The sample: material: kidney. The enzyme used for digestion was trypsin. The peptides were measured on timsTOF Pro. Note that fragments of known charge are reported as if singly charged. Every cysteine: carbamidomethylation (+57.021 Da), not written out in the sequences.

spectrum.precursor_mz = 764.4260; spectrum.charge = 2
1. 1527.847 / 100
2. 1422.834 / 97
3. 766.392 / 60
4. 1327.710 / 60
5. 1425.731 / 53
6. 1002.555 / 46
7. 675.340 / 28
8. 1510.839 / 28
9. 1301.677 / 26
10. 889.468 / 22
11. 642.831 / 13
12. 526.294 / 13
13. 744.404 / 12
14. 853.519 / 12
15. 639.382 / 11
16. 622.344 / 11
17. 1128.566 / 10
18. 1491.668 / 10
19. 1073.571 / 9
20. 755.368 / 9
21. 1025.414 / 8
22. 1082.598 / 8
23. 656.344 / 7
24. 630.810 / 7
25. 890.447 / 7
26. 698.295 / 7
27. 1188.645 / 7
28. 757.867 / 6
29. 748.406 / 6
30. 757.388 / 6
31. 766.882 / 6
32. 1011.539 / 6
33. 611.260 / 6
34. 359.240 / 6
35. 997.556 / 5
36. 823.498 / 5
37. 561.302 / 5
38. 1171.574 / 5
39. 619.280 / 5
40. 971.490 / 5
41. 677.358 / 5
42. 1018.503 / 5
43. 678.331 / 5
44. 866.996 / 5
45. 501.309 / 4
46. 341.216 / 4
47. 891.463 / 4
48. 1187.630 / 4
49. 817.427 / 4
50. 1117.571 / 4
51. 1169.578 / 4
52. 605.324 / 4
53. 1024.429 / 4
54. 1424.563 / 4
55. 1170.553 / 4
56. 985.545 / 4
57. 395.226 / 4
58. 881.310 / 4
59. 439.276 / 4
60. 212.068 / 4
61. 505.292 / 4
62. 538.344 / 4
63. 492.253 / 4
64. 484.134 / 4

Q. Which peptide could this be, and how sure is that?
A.
* LINNAIK[+86.0368]NDLASR | 90%

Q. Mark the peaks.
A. 341.22 [b3] | 526.29 [b5] | 561.30 [y5] | 622.34 [b6-NH3] | 639.38 [b6] | 642.83 [y11-NH3++] | 675.34 [y6] | 853.52 [b7] | 889.47 [y7] | 985.55 [y8-NH3] | 1002.56 [y8] | 1082.60 [b9] | 1187.63 [y10] | 1301.68 [y11] | 1527.85 [precursor]

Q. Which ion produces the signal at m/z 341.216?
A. The ion b3 accounts for m/z 341.216: the first 3 residues (LIN), charge 1+.

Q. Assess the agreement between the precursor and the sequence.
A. The calculated m/z comes out at 764.4281, for an error of -2.8 ppm.

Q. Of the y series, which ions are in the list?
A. y5, y6, y7, y8, y10 and y11.

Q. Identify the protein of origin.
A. AP-2 complex subunit alpha-1 (Ap2a1, P17426), residues 111 to 123 (shared; other genes: 1).